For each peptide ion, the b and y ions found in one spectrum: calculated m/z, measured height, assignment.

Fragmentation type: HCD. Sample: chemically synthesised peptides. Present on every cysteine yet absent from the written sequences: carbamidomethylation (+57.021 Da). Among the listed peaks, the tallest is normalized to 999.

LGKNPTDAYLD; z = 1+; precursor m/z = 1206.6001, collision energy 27
1073.56 ... 999 b10
960.48 ... 887 b9
908.40 ... 110 y8
797.42 ... 458 b8
794.36 ... 579 y7
726.38 ... 581 b7
611.35 ... 177 b6
413.25 ... 145 b4

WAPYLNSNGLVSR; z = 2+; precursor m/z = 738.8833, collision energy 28
1219.64 ... 300 y11
1122.59 ... 165 y10
959.53 ... 279 y9
946.44 ... 74 b8
846.44 ... 292 y8
732.40 ... 107 y7
645.84 ... 82 y12(2+)
645.37 ... 44 y6
610.33 ... 999 y11(2+)
561.80 ... 27 y10(2+)
531.32 ... 43 y5
361.22 ... 31 y3
355.18 ... 13 b3
262.15 ... 40 y2
258.12 ... 94 b2
175.12 ... 67 y1

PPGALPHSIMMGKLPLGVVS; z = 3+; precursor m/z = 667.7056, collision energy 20
1331.74 ... 10 y13
1244.71 ... 22 y12
1131.63 ... 121 y11
1000.59 ... 125 y10
952.53 ... 53 y19(2+)
948.53 ... 31 b19(2+)
904.00 ... 17 y18(2+)
899.00 ... 999 b18(2+)
869.55 ... 152 y9
849.47 ... 107 b17(2+)
820.95 ... 105 b16(2+)
812.52 ... 18 y8
783.43 ... 17 y15(2+)
757.40 ... 22 b8
715.89 ... 187 b14(2+)
684.43 ... 20 y7
670.37 ... 59 b7
659.34 ... 108 b13(2+)
571.34 ... 108 y6
566.79 ... 163 b11(2+)
566.32 ... 17 y11(2+)
533.31 ... 11 b6
501.27 ... 346 b10(2+)
500.80 ... 8 y10(2+)
436.26 ... 167 b5
435.75 ... 295 b9(2+)
379.20 ... 186 b8(2+)
361.21 ... 16 y4
335.69 ... 93 b7(2+)
304.19 ... 20 y3
205.12 ... 569 y2
106.05 ... 13 y1